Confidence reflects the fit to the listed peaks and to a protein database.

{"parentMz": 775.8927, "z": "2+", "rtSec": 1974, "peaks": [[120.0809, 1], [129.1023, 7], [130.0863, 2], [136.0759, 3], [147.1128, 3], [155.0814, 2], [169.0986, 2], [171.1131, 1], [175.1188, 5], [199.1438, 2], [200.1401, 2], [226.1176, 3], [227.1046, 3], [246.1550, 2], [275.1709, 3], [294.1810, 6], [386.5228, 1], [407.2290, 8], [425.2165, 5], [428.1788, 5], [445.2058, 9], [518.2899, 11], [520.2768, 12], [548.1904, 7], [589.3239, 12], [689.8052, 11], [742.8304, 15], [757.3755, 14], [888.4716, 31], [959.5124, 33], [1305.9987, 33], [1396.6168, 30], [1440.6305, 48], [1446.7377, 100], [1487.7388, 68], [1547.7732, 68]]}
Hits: {"KSNDFAAEVAAATGAK": "90%"}
Monoisotopic mass: 1549.7736 Da
Explained intensity: 21%
Cleavages seen: 7 of 15
Observed mass: 1549.771 Da
Marked peaks:
y1 147.1128
y3 275.1709
y6 518.2899
y7 589.3239
y10 888.4716
y11 959.5124
b4 445.2058
y1-18 129.1023
y1-17 130.0863
y2-18 200.1401
b4-17 428.1788
immonium F 120.0809

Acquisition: The analysed material came from Chlamydomonas reinhardtii. Sample details: material: cells, membrane-enriched pellet; treatment: UV-B; time: 16 h; medium: High Salt Medium. Proteins were digested with trypsin. Instrument of acquisition: Q Exactive HF.